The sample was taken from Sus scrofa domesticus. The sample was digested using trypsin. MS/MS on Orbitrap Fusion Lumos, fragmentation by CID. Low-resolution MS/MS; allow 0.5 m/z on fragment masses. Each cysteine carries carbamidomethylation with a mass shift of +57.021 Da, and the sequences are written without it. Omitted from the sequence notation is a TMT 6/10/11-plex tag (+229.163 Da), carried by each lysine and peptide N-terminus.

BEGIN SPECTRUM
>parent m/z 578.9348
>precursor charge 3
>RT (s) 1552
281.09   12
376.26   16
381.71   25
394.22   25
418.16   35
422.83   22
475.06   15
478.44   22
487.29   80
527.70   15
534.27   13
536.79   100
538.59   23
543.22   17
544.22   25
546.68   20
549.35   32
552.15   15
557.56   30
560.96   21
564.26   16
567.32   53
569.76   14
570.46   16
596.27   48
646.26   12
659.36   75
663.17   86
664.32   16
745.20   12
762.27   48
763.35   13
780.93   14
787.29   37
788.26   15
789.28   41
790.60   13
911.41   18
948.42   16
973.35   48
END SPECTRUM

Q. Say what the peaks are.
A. y3 418.16 | y4 549.35 | y5 663.17 | y6 762.27 | y6^2 381.71 | y8 948.42 | y8^2 475.06 | y9^2 538.59 | y10^2 596.27 | b3 544.22 | b5 787.29 | b5^2 394.22 | b6^2 422.83 | b7 973.35 | b7^2 487.29 | b8^2 536.79 | b10^2 659.36 | b12^2 780.93 | b8-18^2 527.70 | y5 13C 664.32 | y6 13C 763.35 | b5 13C 788.26

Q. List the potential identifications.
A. ENADQGEVNMENR
Conf.: very high
Could also be: nothing close